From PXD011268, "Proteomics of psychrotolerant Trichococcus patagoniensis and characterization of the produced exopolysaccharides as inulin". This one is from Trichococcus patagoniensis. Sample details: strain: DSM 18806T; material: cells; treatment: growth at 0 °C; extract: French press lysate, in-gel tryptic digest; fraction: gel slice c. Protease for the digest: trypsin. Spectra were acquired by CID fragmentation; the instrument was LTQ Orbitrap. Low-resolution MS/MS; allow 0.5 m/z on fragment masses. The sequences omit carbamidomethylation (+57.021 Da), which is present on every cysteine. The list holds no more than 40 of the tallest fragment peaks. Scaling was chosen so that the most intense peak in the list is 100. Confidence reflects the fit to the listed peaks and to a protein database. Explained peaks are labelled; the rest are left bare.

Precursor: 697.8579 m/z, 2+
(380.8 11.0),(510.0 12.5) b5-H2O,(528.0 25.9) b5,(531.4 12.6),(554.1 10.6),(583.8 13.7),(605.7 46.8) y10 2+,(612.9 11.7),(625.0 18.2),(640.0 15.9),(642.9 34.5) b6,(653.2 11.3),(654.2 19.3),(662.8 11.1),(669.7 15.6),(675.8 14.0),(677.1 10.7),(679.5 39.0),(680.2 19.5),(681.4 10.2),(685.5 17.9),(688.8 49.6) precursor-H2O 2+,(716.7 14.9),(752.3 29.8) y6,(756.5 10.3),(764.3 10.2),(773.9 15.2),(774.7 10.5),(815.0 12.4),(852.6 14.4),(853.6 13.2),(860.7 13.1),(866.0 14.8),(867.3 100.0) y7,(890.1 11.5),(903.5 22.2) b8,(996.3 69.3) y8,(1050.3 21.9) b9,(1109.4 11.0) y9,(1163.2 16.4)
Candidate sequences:
* AITLEDPYM[Oxidation]IGR: high
Modifications: oxidation on M9; Molecular formula: C61H99N15O20S; Calculated monoisotopic mass: 1393.6912 Da; Bond coverage: 7 of 11; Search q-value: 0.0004; Protein match: Phosphopentomutase (deoB, A0A2T5ILM8); Species: Trichococcus patagoniensis; Measured neutral mass: 1393.701 Da; Residues whose order the peaks leave open: A1-I2, P7-Y8, I10-R12